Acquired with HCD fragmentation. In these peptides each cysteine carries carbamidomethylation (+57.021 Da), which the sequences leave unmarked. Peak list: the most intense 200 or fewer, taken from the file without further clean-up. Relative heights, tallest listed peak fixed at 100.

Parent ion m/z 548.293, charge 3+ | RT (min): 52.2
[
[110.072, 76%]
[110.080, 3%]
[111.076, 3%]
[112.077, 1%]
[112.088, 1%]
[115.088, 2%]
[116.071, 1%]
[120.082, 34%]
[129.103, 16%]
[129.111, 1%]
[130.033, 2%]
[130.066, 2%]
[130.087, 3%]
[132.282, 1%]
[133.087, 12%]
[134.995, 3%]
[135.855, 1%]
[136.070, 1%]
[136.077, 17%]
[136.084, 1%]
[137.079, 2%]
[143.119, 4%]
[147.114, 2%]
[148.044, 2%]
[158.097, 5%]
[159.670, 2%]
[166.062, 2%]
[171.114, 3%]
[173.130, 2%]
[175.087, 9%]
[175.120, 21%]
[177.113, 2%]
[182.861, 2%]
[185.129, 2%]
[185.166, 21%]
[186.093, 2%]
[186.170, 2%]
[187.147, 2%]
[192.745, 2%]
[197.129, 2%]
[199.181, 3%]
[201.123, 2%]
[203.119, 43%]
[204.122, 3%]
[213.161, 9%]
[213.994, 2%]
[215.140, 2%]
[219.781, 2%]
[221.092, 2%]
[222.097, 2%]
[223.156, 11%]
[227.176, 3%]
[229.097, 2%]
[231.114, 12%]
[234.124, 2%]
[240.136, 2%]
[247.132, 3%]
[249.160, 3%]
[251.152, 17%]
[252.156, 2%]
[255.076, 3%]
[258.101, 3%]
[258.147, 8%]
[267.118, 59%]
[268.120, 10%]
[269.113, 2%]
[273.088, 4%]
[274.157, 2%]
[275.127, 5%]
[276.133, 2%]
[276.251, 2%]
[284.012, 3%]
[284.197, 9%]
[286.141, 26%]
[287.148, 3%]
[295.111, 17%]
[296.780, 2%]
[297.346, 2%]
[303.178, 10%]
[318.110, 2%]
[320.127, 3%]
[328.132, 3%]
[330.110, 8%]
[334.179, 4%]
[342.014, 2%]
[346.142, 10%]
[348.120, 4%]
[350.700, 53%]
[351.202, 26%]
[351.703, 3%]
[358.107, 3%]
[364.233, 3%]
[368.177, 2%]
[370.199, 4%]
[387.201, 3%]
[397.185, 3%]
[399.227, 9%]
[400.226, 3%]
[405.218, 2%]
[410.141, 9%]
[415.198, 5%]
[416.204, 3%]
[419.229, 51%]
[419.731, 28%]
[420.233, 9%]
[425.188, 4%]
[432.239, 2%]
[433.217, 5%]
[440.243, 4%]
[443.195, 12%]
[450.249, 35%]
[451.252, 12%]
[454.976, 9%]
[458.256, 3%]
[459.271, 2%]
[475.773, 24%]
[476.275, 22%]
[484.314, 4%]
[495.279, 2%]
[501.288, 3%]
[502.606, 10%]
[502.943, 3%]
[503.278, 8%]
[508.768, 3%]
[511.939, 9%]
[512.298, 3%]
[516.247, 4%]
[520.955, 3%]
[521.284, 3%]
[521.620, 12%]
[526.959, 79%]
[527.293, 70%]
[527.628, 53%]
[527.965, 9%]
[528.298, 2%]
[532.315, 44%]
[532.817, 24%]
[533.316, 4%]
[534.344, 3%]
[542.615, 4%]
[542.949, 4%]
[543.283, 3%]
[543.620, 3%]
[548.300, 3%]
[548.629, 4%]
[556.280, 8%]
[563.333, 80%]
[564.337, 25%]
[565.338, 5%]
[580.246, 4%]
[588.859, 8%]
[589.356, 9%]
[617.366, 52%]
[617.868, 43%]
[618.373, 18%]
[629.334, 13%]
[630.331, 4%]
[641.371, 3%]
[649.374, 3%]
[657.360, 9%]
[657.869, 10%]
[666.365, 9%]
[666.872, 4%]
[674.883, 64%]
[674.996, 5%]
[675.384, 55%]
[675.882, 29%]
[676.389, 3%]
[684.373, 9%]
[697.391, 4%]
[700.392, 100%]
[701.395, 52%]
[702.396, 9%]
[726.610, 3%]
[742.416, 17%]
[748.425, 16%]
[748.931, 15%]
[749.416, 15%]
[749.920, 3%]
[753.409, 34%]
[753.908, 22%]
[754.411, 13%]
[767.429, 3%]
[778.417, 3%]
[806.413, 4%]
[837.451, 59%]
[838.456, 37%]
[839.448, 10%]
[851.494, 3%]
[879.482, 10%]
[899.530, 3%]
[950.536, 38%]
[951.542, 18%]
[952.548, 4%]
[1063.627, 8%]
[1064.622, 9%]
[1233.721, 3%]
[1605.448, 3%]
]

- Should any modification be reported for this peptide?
  The answer is yes: oxidation on M1.

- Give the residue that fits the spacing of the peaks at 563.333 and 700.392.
  For a gap of 137.059, the match is histidine (H), with residue mass 137.059.

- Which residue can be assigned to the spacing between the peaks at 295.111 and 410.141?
  Gap: 115.030 | Match: aspartate (D) | Residue mass: 115.027

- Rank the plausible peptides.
  M(ox)FDGLILHHLFQR, near certain

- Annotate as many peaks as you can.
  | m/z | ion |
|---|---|
| 700.392 | y(5) |
| 563.333 | y(4) |
| 526.959 | parent-CH4SO+++ |
| 110.072 | Imm-H |
| 527.293 | parent-CH4SO+++ isotope |
| 674.883 | y(11)++ |
| 267.118 | a(2) |
| 837.451 | y(6) |
| 675.384 | y(11)++ isotope |
| 350.700 | y(5)++ |
| 527.628 | parent-CH4SO+++ 2nd isotope |
| 617.366 | y(10)++ |
| 701.395 | y(5) isotope |
| 419.229 | y(6)++ |
| 532.315 | y(8)++ |
| 617.868 | y(10)++ isotope |
| 950.536 | y(7) |
| 838.456 | y(6) isotope |
| 450.249 | y(3) |
| 120.082 | Imm-F |
| 675.882 | y(11)++ 2nd isotope |
| 419.731 | y(6)++ isotope |
| 286.141 | int. DGL |
| 351.202 | y(5)++ isotope |
| 564.337 | y(4) isotope |
| 475.773 | y(7)++ |
| 532.817 | y(8)++ isotope |
| 476.275 | y(7)++ isotope |
| 175.120 | y(1) |
| 618.373 | y(10)++ 2nd isotope |
| 951.542 | y(7) isotope |
| 251.152 | int. LH |
| 295.111 | b(2) |
| 742.416 | b(7)-CH4SO |
| 748.425 | y(12)++ |
| 748.931 | y(12)++ isotope |
| 629.334 | b(6)-CH4SO |
| 231.114 | b(2)-CH4SO |
| 451.252 | y(3) isotope |
| 223.156 | int. LH-CO |
| 303.178 | y(2) |
| 346.142 | b(3)-CH4SO |
| 879.482 | b(8)-CH4SO |
| 268.120 | a(2) isotope |
| 702.396 | y(5) 2nd isotope |
| 284.197 | int. GLI |
| 1064.622 | y(8) isotope |
| 410.141 | b(3) |
| 399.227 | int. DGLI |
| 589.356 | y(9)++ isotope |
| 420.233 | y(6)++ 2nd isotope |
| 666.365 | y(11)-NH3++ |
| 527.965 | parent-CH4SO+++ 3rd isotope |
| 588.859 | y(9)++ |
| 1063.627 | y(8) |
| 275.127 | int. HH |
| 433.217 | y(3)-NH3 |
| 565.338 | y(4) 2nd isotope |
| 952.548 | y(7) 2nd isotope |
| 533.316 | y(8)++ 2nd isotope |
| 143.119 | int. GL-CO |
| 666.872 | y(11)-NH3++ isotope |
| 542.615 | parent-NH3+++ |
| 542.949 | parent-NH3+++ isotope |
| 516.247 | b(5)-CH4SO |
| 806.413 | b(7) |
| 580.246 | b(5) |
| 320.127 | int. FDG |
| 199.181 | int. LI-CO |
| 171.114 | int. GL |
| 247.132 | int. HH-CO |
| 676.389 | y(11)++ 3rd isotope |
| 227.176 | int. LI |
| 351.703 | y(5)++ 2nd isotope |
| 111.076 | Imm-H isotope |
| 1233.721 | y(10) |
| 543.283 | parent-NH3+++ 2nd isotope |
| 543.620 | parent-NH3+++ 3rd isotope |
| 778.417 | a(7) |
| 400.226 | int. DGLI isotope |
| 364.233 | int. ILH |
| 432.239 | y(3)-H2O |
| 252.156 | int. LH isotope |
| 276.133 | int. HH isotope |
| 112.088 | Imm-R-NH3 |

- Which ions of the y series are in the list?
  y1, y2, y3, y4, y5, y6, y7, y8, y9, y10, y11 and y12.

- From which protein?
  Gamma-parvin (PARVG, Q9HBI0), residues 72 to 84.